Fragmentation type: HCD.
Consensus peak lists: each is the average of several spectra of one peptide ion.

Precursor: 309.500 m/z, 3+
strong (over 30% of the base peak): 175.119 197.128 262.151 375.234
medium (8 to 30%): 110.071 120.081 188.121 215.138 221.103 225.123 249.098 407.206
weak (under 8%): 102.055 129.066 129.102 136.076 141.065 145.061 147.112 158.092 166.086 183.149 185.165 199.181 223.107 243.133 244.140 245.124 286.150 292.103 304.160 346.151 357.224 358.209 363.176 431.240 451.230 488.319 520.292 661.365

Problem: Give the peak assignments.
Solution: 102.055 imm E; 110.071 imm H; 120.081 imm F; 158.092 y1-17; 175.119 y1; 249.098 b2-17; 286.150 y2-18; 304.160 y2; 346.151 b3-17; 358.209 PIF internal; 363.176 b3; 451.230 y3; 661.365 y5

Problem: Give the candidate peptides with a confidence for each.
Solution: QHPIFER, 99%